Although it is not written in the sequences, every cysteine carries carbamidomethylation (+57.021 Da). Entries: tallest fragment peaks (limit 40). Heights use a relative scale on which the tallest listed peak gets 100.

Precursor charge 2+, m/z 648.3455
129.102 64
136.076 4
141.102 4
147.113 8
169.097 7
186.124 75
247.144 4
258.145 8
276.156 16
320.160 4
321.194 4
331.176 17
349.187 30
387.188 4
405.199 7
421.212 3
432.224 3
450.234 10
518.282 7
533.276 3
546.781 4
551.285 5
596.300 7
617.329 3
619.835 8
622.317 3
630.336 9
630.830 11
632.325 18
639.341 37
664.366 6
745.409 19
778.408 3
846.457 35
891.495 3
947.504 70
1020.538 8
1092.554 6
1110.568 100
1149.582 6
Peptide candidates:
* GKYTTLNLEEK: 99%
Modified residues: none; Chemical formula: C57H94N14O20; Mass error: -0.3 ppm; Share of listed intensity explained: 93%; Order taken from the database: none
Peak identities: 1110.57 y9, 186.12 b2, 947.50 y8, 129.10 y1-H2O, 639.34 precursor-H2O^2, 846.46 y7, 349.19 b3, 745.41 y6, 632.33 y5, 331.18 b3-H2O, 276.16 y2, 450.23 b4, 619.84 y10^2, 1020.54 b9, 258.15 y2-H2O, 147.11 y1, 169.10 b2-NH3, 518.28 y4, 405.20 y3, 1149.58 b10, 664.37 b6, 1092.55 y9-H2O, 551.29 b5, 387.19 y3-H2O, 546.78 y9-H2O^2, 321.19 a3, 136.08 Imm-Y, 432.22 b4-H2O, 778.41 b7, 533.28 b5-H2O, 891.50 b8

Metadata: Conditions of this sample: run type: standard. Fragmentation by HCD. No biological sample was used; the peptides were synthesised.